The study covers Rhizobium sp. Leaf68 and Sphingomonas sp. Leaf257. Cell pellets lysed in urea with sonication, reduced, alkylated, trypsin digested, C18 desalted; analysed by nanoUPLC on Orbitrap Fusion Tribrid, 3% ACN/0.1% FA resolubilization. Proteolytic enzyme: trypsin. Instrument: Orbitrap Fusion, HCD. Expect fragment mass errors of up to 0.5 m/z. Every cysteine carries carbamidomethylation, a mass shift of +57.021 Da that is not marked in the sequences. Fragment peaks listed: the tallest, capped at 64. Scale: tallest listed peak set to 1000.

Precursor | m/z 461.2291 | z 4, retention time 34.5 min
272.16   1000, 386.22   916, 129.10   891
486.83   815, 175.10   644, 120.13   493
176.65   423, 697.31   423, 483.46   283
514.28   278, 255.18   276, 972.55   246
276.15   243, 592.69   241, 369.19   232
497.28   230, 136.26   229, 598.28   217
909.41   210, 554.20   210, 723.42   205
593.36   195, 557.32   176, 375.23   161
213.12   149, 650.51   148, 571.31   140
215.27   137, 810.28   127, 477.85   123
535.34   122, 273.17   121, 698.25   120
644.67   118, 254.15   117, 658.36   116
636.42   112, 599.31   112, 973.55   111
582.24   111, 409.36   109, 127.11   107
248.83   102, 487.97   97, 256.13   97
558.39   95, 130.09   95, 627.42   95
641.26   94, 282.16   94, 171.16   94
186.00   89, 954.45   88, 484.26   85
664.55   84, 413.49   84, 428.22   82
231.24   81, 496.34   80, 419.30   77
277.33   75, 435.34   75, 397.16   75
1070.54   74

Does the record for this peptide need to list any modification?
No, nothing to report.

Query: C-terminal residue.
R, that is, arginine.

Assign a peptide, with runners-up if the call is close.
{"FKVYRYDPDSGQNPR": "99%"}

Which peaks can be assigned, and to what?
F immonium at 120.13 | y1 at 175.10 | y2-H2O at 254.15 | y2-NH3 at 255.18 | y2 at 272.16 | b2 at 276.15 | y3-NH3 at 369.19 | b3 at 375.23 | y3 at 386.22 | b7-H2O++ at 477.85 | b7++ at 486.83 | y4-H2O at 496.34 | y4-NH3 at 497.28 | y4 at 514.28 | b8++ at 535.34 | y5 at 571.31 | b9++ at 592.69 | b10-H2O++ at 627.42 | b10++ at 636.42 | y6-NH3 at 641.26 | y6 at 658.36 | b7-H2O at 954.45 | b7 at 972.55 | b7 13C at 973.55

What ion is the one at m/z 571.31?
Ion y5 is the peak at m/z 571.31: the last 5 residues (GQNPR), charge 1+.

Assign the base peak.
At m/z 272.16: y2, corresponding to the last 2 residues (PR), charge 1+.

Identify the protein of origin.
Succinate dehydrogenase iron-sulfur subunit (HKX05_14785, A0A147IQR1, Sphingomonas sanguinis), residues 29 to 43; the same sequence is also encoded elsewhere (other genes: 1).

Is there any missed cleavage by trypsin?
Yes; the enzyme missed 2, after K2 and R5.